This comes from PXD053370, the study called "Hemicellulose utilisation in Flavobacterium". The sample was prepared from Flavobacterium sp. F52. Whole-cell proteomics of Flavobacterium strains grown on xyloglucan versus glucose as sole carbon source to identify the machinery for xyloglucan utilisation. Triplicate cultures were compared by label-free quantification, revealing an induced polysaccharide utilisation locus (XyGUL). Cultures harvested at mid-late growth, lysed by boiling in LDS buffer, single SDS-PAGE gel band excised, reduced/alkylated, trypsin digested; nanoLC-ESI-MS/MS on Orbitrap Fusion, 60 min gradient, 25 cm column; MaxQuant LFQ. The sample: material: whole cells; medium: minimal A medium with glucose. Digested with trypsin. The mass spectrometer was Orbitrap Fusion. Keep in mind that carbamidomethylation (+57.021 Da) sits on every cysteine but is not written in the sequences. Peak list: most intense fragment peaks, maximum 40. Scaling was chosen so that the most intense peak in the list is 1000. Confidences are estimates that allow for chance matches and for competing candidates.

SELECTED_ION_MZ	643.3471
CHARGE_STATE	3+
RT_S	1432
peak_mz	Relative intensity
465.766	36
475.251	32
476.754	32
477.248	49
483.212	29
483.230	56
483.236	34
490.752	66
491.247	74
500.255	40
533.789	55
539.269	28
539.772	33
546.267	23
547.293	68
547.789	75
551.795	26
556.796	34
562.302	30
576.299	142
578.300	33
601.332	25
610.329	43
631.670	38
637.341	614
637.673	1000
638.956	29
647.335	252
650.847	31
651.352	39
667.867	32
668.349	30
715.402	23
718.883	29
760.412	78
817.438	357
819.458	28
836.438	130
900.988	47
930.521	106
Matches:
1. QKENKPCILGLATGSSPK, probability 99%
PTMs: only the fixed ones | Chemical formula: C82H142N24O27S | Calculated monoisotopic mass: 1927.0197 Da | Precursor mass error: -0.1 ppm | Share of listed intensity explained: 83% | Precursor neutral mass: 1927.019 Da | Order taken from the database: Q1-K2, E3-K5, P6-I8, G14-K18
What each peak is: 475.25 y5, 576.30 y6, 647.34 y7, 760.41 y8, 817.44 y9, 930.52 y10, 465.77 y10^2+, 650.85 y13^2+, 836.44 y16^2+, 483.21 b4-NH3, 610.33 b5-H2O, 490.75 b8-H2O^2+, 491.25 b8-NH3^2+, 547.29 b9-H2O^2+, 547.79 b9-NH3^2+, 667.87 b12-H2O^2+, 668.35 b12-NH3^2+, 718.88 b13-NH3^2+, 637.34 parent-H2O^3+, 637.67 parent-NH3^3+, 651.35 y13^2+ isotope